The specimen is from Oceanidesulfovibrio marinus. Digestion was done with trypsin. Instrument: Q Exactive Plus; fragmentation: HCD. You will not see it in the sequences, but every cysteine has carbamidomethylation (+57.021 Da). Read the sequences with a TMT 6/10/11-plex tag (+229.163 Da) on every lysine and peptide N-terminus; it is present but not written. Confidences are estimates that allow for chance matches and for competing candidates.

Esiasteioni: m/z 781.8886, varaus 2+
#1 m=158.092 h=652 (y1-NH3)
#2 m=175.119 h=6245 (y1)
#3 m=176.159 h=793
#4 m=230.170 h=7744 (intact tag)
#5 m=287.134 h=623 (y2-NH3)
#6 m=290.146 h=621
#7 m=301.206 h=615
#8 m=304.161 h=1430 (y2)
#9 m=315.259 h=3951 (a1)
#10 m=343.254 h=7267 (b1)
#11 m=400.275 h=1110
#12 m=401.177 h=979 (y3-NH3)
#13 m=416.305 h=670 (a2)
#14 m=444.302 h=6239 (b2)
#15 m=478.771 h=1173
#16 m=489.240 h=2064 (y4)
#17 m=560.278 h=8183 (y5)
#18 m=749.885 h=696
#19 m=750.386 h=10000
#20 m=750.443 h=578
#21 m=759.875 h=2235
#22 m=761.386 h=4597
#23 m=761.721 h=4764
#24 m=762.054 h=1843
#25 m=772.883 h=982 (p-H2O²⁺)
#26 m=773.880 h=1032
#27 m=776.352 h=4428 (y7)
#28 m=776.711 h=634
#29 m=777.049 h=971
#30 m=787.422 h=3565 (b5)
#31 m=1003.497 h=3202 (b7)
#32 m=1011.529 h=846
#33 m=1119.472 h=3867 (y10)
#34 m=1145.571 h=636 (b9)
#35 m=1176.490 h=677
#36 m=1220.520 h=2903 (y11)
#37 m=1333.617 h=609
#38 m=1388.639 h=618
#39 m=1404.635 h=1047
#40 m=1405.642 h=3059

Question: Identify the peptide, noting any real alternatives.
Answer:
1) ITPMDTDAANER [0.99]

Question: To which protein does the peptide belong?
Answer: DNA-binding protein (DQK91_02455, A0A6P1ZLI1), residues 21 to 32.

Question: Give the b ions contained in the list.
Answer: b1, b2, b5, b7 and b9.

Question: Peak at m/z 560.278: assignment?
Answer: The peak at m/z 560.278 is the ion y5, which here means the last 5 residues (AANER), charge 1+.